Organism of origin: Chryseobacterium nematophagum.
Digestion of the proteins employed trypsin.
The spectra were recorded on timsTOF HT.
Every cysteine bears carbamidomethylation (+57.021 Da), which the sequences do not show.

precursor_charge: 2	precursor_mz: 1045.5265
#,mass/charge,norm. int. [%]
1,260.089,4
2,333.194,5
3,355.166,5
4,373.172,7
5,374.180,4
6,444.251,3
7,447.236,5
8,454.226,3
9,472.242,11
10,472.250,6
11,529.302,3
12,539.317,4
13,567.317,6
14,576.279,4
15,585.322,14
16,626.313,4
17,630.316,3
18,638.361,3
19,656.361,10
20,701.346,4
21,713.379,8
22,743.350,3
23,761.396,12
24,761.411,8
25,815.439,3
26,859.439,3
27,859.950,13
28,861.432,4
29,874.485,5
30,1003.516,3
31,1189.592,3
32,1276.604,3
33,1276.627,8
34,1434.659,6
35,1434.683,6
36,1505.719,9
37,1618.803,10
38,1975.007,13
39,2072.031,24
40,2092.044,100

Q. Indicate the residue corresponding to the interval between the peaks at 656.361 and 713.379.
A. The gap amounts to 57.018; the matching residue is glycine (G) at residue mass 57.021.

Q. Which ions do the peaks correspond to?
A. 333.194 [y2+] | 447.236 [y3+] | 576.279 [y4+] | 761.396 [y6+] | 874.485 [y7+] | 1003.516 [y8+] | 1189.592 [y10+] | 1276.627 [y11+] | 1434.683 [y13+] | 1505.719 [y14+] | 1618.803 [y15+] | 859.439 [y16++] | 1975.007 [y19+] | 260.089 [b3+] | 373.172 [b4+] | 472.242 [b5+] | 585.322 [b6+] | 656.361 [b7+] | 713.379 [b8+] | 355.166 [b4-H2O+] | 454.226 [b5-H2O+] | 567.317 [b6-H2O+] | 638.361 [b7-H2O+]

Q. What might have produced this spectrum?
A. DGSIVLAGTSGEELGKENWK
Est. probability: 99%

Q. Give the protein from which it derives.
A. T9SS C-terminal target domain-containing protein (D1632_15385, A0A3M7L8L5), residues 402 to 421 (shared; other genes: 2).